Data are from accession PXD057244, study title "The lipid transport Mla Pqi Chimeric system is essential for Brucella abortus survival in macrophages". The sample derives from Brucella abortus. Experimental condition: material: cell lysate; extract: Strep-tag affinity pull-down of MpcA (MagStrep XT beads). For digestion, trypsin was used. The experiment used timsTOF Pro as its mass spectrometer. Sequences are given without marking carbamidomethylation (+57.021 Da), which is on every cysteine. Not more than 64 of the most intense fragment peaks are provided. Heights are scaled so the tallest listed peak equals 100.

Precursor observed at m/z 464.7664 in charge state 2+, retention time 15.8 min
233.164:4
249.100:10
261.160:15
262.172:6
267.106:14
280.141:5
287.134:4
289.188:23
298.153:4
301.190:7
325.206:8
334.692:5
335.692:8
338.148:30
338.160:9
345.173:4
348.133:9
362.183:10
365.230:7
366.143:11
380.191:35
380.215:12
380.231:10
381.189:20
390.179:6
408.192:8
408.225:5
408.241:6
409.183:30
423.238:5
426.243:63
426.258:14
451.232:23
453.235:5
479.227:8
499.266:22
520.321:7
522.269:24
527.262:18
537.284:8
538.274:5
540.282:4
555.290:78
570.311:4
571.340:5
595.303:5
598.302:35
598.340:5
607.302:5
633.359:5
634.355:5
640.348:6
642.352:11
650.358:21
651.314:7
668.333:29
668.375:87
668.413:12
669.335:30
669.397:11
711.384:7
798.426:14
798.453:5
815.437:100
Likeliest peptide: IFIEHAAK (99%)
PTMs: none | Calculated monoisotopic mass: 927.5178 Da | Error: +0.5 ppm | Bond coverage: 6 of 7 | Protein match: Bifunctional enzyme IspD/IspF (ispDF, Q57D18) | Residues: 303-310 | Precursor neutral mass: 927.518 Da | Residues the ladder does not order: A7-K8
Explained peaks:
233.164:4 a_2
249.100:10 ?
261.160:15 b_2
262.172:6 ?
267.106:14 ?
280.141:5 int(HAA)
287.134:4 ?
289.188:23 y_3
298.153:4 ?
301.190:7 ?
325.206:8 ?
334.692:5 y_6(2+)
335.692:8 ?
338.148:30 int(EHA)
338.160:9 ?
345.173:4 ?
348.133:9 ?
362.183:10 int(IEH-18)
365.230:7 ?
366.143:11 ?
380.191:35 int(IEH)
380.215:12 ?
380.231:10 ?
381.189:20 ?
390.179:6 ?
408.192:8 ?
408.225:5 y_7(2+)
408.241:6 ?
409.183:30 int(EHAA)
423.238:5 ?
426.243:63 y_4
426.258:14 ?
451.232:23 int(IEHA)
453.235:5 ?
479.227:8 ?
499.266:22 ?
520.321:7 ?
522.269:24 ?
527.262:18 int(FIEH)
537.284:8 y_5-18
538.274:5 ?
540.282:4 ?
555.290:78 y_5
570.311:4 ?
571.340:5 ?
595.303:5 ?
598.302:35 ?
598.340:5 ?
607.302:5 ?
633.359:5 ?
634.355:5 ?
640.348:6 b_5
642.352:11 ?
650.358:21 y_6-18
651.314:7 ?
668.333:29 ?
668.375:87 y_6
668.413:12 ?
669.335:30 ?
669.397:11 ?
711.384:7 b_6
798.426:14 ?
798.453:5 ?
815.437:100 y_7